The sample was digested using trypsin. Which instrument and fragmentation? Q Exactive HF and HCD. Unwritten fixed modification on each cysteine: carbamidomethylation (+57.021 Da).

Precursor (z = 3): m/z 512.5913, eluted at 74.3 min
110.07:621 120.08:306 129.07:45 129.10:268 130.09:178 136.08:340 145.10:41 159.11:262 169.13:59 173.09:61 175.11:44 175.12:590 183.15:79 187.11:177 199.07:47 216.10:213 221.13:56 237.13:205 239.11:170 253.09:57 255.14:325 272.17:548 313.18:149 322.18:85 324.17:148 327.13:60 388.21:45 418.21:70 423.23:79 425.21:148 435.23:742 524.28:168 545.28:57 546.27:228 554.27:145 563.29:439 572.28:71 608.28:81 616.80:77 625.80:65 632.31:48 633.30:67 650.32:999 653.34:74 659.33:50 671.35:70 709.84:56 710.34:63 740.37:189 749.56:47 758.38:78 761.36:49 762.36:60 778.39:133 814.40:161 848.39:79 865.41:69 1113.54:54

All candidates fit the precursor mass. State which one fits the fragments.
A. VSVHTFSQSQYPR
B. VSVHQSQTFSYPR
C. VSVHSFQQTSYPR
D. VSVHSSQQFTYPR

A, which is VSVHTFSQSQYPR.

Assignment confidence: 99%
Annotation: 175.12 [y1], 272.17 [y2], 435.23 [y3], 563.29 [y4], 650.32 [y5], 778.39 [y6], 865.41 [y7], 1113.54 [y9], 625.80 [y10²⁺], 187.11 [b2], 423.23 [b4], 524.28 [b5], 671.35 [b6], 758.38 [b7], 255.14 [y2-NH3], 418.21 [y3-NH3], 545.28 [y4-H2O], 546.27 [y4-NH3], 632.31 [y5-H2O], 633.30 [y5-NH3], 761.36 [y6-NH3], 848.39 [y7-NH3], 616.80 [y10-H2O²⁺], 709.84 [y12-H2O²⁺], 710.34 [y12-NH3²⁺], 653.34 [b6-H2O], 740.37 [b7-H2O], 159.11 [a2], 216.10 [int(SQ)], 237.13 [int(VH)], 239.11 [int(HT)], 324.17 [int(SVH)], 425.21 [int(SVHT)], 110.07 [Imm-H], 120.08 [Imm-F], 136.08 [Imm-Y]